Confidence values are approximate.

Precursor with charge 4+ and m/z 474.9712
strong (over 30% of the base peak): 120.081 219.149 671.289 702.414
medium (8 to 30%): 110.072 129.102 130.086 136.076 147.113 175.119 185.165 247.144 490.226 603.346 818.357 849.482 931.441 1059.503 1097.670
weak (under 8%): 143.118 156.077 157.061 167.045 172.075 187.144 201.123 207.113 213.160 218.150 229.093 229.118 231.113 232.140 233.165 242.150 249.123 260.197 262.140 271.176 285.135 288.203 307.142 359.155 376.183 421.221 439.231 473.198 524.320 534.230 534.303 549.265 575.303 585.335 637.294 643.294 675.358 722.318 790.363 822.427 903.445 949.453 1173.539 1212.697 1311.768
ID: DRFDHFLQNSFNNDK (confidence 99%)
PTMs: none
Elemental formula: C83H117N25O27
Monoisotopic mass: 1895.8551 Da
Precursor mass error: +0.3 ppm
Matched intensity: 49%
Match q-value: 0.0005
Annotation:
ion	m/z
y1 +K	147.113
y2 +D	262.140
y3 +N	376.183
y4 +N	490.226
y5 +F	637.294
b4	534.230
b5 +H	671.289
b6 +F	818.357
b7 +L	931.441
b8 +Q	1059.503
b9 +N	1173.539
y1-H2O	129.102
y1-NH3	130.086
y3-NH3	359.155
y4-NH3	473.198
a5	643.294
a6	790.363
a7	903.445
int NN	229.093
int LQ	242.150
int HF	285.135
imm. H	110.072
imm. F	120.081

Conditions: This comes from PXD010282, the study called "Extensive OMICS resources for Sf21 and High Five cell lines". The study covers Spodoptera frugiperda and Trichoplusia ni. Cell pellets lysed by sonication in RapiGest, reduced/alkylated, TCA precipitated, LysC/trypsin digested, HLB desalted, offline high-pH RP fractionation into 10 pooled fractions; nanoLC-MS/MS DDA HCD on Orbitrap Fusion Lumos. Digestion: trypsin. Processing: isotope clusters collapsed and converted to charge 1; other peaks left as measured.